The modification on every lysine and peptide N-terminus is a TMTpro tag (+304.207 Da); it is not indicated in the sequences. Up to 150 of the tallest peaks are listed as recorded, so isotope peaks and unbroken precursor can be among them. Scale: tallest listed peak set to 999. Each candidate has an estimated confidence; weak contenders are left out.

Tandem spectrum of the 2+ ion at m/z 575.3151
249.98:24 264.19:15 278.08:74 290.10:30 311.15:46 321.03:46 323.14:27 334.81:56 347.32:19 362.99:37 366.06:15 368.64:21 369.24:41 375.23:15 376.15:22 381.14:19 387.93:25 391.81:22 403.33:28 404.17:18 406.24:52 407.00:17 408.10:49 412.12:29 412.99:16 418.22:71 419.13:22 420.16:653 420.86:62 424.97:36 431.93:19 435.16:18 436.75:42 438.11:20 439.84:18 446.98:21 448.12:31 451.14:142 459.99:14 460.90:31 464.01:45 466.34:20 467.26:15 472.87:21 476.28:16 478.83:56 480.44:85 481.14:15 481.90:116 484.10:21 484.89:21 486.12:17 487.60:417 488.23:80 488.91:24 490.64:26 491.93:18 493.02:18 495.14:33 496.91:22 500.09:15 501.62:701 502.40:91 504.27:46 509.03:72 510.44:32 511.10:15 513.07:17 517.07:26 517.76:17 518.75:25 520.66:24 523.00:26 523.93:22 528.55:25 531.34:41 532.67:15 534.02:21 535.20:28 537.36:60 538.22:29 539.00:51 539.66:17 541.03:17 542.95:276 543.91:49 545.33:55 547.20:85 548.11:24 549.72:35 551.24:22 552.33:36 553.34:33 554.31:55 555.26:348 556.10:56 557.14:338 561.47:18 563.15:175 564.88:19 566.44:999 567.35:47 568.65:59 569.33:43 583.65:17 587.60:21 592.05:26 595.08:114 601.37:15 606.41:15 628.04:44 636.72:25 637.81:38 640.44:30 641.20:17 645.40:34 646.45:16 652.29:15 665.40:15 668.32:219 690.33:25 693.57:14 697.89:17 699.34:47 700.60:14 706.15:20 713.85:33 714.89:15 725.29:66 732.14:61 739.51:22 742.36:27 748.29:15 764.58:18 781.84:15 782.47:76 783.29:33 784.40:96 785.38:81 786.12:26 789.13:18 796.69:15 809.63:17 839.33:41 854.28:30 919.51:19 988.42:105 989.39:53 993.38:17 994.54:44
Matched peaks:
418.22 → b1
419.13 → b1 isotope
420.16 → b5++
424.97 → y3
464.01 → y4-H2O
481.90 → y4
501.62 → b6++
555.26 → b2
556.10 → b2 isotope
566.44 → parent-H2O++
595.08 → y5
668.32 → b3
725.29 → b4
839.33 → b5
Top candidate: IHIGNYE, 0.98
PTMs: only the fixed ones
Molecular formula: C46[13C]7H81N11[15N]2O15
Mass error: +0.5 ppm
Explained intensity: 39%
Cleavages seen: 6 of 6
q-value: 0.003
Source protein: Histone acetyltransferase KAT8 (KAT8, Q9H7Z6)
Residues: 182-188
Protein's organism: Homo sapiens
Neutral mass: 1148.616 Da
Specificity: one end was not made by the enzyme
Order not shown by the fragments: none

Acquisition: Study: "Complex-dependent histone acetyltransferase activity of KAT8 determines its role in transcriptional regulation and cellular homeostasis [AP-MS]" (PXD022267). Species: Homo sapiens. Experimental condition: strain: THP-1; material: cells, anti-FLAG immunoprecipitate; treatment: anti-FLAG pull-down; mixed bait: parental, FLAG-KANSL2, FLAG-KANSL3, FLAG-KAT8. Proteins were cut into peptides with trypsin. MS instrument: Orbitrap Fusion Lumos | fragmentation: CID. Fragments were measured at unit resolution, so match them within 0.5 m/z.